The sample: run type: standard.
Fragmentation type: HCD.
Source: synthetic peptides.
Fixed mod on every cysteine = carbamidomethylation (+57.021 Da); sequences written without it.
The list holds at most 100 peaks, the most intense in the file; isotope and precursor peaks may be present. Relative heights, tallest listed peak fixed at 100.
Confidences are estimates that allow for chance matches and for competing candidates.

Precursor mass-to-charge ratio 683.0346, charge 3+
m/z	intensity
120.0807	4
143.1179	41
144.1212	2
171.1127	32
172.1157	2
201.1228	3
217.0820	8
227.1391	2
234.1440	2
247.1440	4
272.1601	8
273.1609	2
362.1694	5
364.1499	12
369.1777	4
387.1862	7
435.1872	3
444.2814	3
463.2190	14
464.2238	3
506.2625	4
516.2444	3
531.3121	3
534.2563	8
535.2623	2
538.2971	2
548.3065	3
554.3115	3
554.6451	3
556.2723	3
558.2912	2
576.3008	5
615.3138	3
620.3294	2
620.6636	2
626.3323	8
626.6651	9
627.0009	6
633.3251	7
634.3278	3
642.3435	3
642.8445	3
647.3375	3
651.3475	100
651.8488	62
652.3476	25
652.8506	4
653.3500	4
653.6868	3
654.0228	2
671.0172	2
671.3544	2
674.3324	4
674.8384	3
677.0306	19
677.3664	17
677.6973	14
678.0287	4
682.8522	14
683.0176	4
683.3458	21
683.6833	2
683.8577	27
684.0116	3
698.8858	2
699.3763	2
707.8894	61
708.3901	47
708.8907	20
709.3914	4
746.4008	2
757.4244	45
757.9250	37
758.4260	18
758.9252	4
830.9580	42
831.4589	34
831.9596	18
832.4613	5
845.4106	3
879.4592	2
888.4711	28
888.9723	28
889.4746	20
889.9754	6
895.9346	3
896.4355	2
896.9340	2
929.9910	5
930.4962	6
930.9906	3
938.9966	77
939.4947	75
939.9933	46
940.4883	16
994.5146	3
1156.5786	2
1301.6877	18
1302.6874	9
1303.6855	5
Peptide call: AVTDFVIPECQKKSPISK
Confidence in the match: secure
Modifications: only the fixed ones | Chemical formula: C91H151N23O28S | Theoretical neutral mass: 2046.0820 Da | Neutral mass: 2046.082 Da | Stretches of unproven order: A1-V2, P8-E9, C10-K13, P15-I16, S17-K18
Fragment assignments: 651.35 (y11²⁺), 939.00 (y16²⁺), 939.49 (y16²⁺ isotope), 651.85 (y11²⁺ isotope), 707.89 (y12²⁺), 708.39 (y12²⁺ isotope), 939.99 (y16²⁺ 2nd isotope), 757.42 (y13²⁺), 830.96 (y14²⁺), 143.12 (a2), 757.93 (y13²⁺ isotope), 831.46 (y14²⁺ isotope), 171.11 (b2), 888.47 (y15²⁺), 888.97 (y15²⁺ isotope), 652.35 (y11²⁺ 2nd isotope), 889.47 (y15²⁺ 2nd isotope), 708.89 (y12²⁺ 2nd isotope), 677.03 (precursor-H2O³⁺), 758.43 (y13²⁺ 2nd isotope), 831.96 (y14²⁺ 2nd isotope), 1301.69 (y11), 677.37 (precursor-H2O³⁺ isotope), 940.49 (y16²⁺ 3rd isotope), 677.70 (precursor-H2O³⁺ 2nd isotope), 463.22 (int(VTDF)), 364.15 (int(TDF)), 1302.69 (y11 isotope), 626.67 (y16³⁺ isotope), 272.16 (b3), 534.26 (b5), 217.08 (int(TD)), 626.33 (y16³⁺), 387.19 (b4), 633.33 (b6), 930.50 (y16-H2O²⁺ isotope), 889.98 (y15²⁺ 3rd isotope), 627.00 (y16³⁺ 2nd isotope), 929.99 (y16-H2O²⁺), 832.46 (y14²⁺ 3rd isotope), 1303.69 (y11 2nd isotope), 362.17 (int(DFV)), 678.03 (precursor-H2O³⁺ 3rd isotope), 709.39 (y12²⁺ 3rd isotope), 247.14 (int(FV)), 506.26 (a5), 120.08 (imm. F), 652.85 (y11²⁺ 3rd isotope), 369.18 (b4-H2O), 758.93 (y13²⁺ 3rd isotope), 634.33 (b6 isotope), 642.84 (y11-H2O²⁺ isotope), 930.99 (y16-H2O²⁺ 2nd isotope), 464.22 (int(VTDF) isotope), 615.31 (b6-H2O), 642.34 (y11-H2O²⁺), 516.24 (b5-H2O), 201.12 (int(VT)), 444.28 (y4), 531.31 (y5), 234.14 (y2), 273.16 (b3 isotope), 746.40 (b7), 538.30 (y9²⁺), 699.38 (y12-NH3²⁺), 172.12 (b2 isotope), 144.12 (a2 isotope), 879.46 (y15-H2O²⁺), 698.89 (y12-H2O²⁺), 535.26 (b5 isotope)